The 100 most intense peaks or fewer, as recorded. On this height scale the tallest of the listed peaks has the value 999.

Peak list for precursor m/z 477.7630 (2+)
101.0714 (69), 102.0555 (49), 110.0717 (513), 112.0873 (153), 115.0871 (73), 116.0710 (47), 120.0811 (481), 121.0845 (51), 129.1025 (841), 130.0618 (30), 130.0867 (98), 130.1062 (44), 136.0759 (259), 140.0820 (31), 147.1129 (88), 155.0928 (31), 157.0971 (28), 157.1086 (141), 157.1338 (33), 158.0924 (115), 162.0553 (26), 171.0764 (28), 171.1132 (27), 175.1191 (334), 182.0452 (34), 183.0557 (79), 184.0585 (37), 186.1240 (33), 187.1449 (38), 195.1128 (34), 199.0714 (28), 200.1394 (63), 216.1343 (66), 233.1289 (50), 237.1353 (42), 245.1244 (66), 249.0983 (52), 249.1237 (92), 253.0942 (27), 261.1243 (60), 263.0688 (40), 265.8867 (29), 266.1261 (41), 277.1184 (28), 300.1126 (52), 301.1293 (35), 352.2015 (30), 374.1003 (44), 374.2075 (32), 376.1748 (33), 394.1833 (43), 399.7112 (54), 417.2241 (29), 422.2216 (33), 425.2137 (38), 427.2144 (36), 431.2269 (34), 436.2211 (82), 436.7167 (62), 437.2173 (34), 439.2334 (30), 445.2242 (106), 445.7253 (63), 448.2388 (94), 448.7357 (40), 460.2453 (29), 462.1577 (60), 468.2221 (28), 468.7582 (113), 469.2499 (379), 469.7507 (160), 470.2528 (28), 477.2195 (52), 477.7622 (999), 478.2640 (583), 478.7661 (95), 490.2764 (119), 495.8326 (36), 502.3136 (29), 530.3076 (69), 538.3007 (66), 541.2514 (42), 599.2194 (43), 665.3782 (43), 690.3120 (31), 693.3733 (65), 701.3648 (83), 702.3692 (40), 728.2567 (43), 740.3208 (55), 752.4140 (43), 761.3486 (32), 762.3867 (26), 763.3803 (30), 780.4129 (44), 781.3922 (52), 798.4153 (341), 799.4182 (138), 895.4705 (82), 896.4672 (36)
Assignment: RPYIYSR - 99%
Mods: none
Chemical formula: C44H67N13O11
Error: +3.3 ppm
Intensity explained: 49%
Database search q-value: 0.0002
Order taken from the database: none
Marked peaks: 477.76 is prec(2+), 478.26 is prec(2+) isotope, 469.25 is prec-NH3(2+), 798.42 is y(6), 175.12 is y(1), 136.08 is Imm-Y, 469.75 is prec-NH3(2+) isotope, 112.09 is Imm-R-NH3, 157.11 is y(1)-H2O, 799.42 is y(6) isotope, 158.09 is y(1)-NH3, 468.76 is prec-H2O(2+), 478.77 is prec(2+) 2nd isotope, 701.36 is y(5), 530.31 is b(4), 538.30 is y(4), 245.12 is y(2)-NH3, 693.37 is b(5), 399.71 is y(6)(2+), 781.39 is y(6)-NH3, 780.41 is b(6), 665.38 is a(5), 752.41 is a(6), 237.14 is b(2)-NH3, 702.37 is y(5) isotope, 425.21 is y(3), 374.21 is PYI internal, 763.38 is b(6)-NH3, 417.22 is b(3), 502.31 is a(4), 470.25 is prec-NH3(2+) 2nd isotope, 762.39 is b(6)-H2O

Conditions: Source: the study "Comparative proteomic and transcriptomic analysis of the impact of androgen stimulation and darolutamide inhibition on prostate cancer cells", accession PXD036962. The origin of the sample is Homo sapiens. Protease used: trypsin. These are HCD spectra acquired on Q Exactive Plus.